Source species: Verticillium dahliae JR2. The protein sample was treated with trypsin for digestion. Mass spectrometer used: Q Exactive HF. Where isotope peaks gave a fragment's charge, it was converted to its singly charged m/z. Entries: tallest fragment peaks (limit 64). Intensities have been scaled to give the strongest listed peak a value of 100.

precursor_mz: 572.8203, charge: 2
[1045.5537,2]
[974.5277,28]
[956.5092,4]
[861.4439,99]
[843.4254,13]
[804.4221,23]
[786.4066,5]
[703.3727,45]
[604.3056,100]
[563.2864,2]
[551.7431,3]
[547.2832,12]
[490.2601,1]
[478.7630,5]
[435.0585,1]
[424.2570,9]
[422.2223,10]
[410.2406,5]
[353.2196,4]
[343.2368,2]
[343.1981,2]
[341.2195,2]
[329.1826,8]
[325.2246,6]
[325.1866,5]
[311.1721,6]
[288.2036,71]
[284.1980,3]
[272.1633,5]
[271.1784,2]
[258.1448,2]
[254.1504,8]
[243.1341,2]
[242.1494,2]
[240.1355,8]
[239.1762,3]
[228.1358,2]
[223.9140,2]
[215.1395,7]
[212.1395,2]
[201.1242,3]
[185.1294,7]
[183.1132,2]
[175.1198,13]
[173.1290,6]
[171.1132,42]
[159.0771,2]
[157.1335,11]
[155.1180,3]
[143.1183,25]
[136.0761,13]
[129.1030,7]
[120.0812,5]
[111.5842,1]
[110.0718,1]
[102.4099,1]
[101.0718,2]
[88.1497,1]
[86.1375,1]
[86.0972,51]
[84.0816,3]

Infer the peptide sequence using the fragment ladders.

The precursor sits at m/z 572.8203 with charge 2+, so the neutral mass is 1143.626 Da.

y series, read from the C-terminus, beginning at water plus a proton (19.018):
y1 175.1198: +156.1020 = R
y2 288.2036: +113.0838 = L/I
y4 490.2601: +202.0565 = a gap that could be D + S
y5 547.2832: +57.0231 = G
y6 604.3056: +57.0224 = G
y7 703.3727: +99.0671 = V
y8 804.4221: +101.0494 = T
y9 861.4439: +57.0218 = G
y10 974.5277: +113.0838 = L/I
y11 1045.5537: +71.0260 = A
Interval from the last y ion to the full peptide (MH+): 99.08 = V

We read the b series from the N-terminus, starting from a proton (1.007):
b2 171.1132: +170.1059 = a gap that could be A + V, or G + L/I
b3 284.1980: +113.0848 = L/I
b4 341.2195: +57.0215 = G

Combined: VALGTVGG[gap 202.0565]LR. These steps give only the mass of each gap. Each L may be isoleucine.

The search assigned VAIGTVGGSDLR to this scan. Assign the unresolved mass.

202.0565 Da is SD, whose residues add up to 202.059.
Whole peptide: calculated 1143.625 Da, measured 1143.626.

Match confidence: very high
Annotated peaks: 604.31 is y6, 861.44 is y9, 288.20 is y2, 86.10 is immonium L/I, 703.37 is y7, 171.11 is b2, 974.53 is y10, 143.12 is a2, 804.42 is y8, 175.12 is y1, 843.43 is y9-18, 547.28 is y5, 157.13 is int(AI-28), 422.22 is y9-18^2+, 424.26 is b5-18, 240.14 is int(GTV-18), 254.15 is int(IGT-18), 185.13 is int(AI), 173.13 is int(TV-28), 272.16 is int(IGT), 786.41 is y8-18, 478.76 is y10-18^2+, 956.51 is y10-18, 284.20 is b3, 201.12 is int(TV), 183.11 is int(TV-18), 271.18 is y2-17, 1045.55 is y11, 341.22 is b4, 343.20 is int(AIGT), 258.14 is int(GTV), 159.08 is int(GT), 242.15 is int(AIG), 490.26 is y4